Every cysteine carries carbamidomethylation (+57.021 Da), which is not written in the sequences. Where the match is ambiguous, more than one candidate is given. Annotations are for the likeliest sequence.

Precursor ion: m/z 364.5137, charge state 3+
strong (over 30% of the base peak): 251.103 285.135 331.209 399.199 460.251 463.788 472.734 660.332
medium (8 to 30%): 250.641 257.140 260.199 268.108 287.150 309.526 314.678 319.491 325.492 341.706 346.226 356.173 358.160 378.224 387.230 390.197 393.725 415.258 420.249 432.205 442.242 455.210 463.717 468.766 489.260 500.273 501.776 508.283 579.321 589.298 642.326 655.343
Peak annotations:
ion	m/z
y3	331.209
y4	460.251
y5	589.298
y6	660.332
y7 2+	399.199
y8 2+	472.734
b3	432.205
y4-H2O	442.242
y6-H2O	642.326
y7-H2O 2+	390.197
internal FH-CO	257.140
internal FH	285.135
internal FHA	356.173
internal EEV	358.160
Proposed sequence: FFHAEEVGR (almost certain)
Mods: none
Elemental formula: C50H70N14O14
Theoretical neutral mass: 1090.5196 Da
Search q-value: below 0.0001
Protein's organism: Myxococcus xanthus
Observed mass: 1090.519 Da
Stretches of unproven order: V7-R9

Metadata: The sample was sourced from Myxococcus xanthus DK 1622. Experimental condition: strain: DK1622 background; material: cells. The proteins were cleaved with trypsin. Spectra were recorded on Orbitrap Exploris 480 using HCD fragmentation.